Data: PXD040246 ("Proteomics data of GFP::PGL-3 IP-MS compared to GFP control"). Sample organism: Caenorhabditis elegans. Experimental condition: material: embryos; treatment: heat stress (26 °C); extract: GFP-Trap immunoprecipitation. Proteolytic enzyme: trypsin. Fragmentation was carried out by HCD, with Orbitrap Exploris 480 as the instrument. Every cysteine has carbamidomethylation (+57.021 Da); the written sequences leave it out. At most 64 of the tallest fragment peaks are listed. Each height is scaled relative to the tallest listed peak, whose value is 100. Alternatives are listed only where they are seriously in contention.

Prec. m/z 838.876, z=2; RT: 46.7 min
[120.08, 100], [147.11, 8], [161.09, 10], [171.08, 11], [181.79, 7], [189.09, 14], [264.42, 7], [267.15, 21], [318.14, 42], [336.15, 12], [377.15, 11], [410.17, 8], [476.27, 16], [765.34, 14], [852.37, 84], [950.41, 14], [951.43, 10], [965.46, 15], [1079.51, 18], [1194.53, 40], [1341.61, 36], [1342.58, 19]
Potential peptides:
1. TSFFDNISCESLEK (confidence 0.99)
Modified residues: only the fixed ones
Chemical formula: C72H109N17O27S
Monoisotopic mass: 1675.7400 Da
Intensity explained: 85%
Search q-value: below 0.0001
Protein match: Protein LSM14 homolog car-1 (car-1, Q9XW17)
Species: Caenorhabditis elegans
Neutral mass: 1675.737 Da
Order taken from the database: T1-S2, C9-E10, S11-E13
Fragment assignments: 120.08 is imm(F); 147.11 is y1; 161.09 is a2; 171.08 is b2-H2O; 189.09 is b2; 318.14 is b3-H2O; 336.15 is b3; 377.15 is FDN internal; 410.17 is FFD internal; 476.27 is y4; 765.34 is y6; 852.37 is y7; 965.46 is y8; 1079.51 is y9; 1194.53 is y10; 1341.61 is y11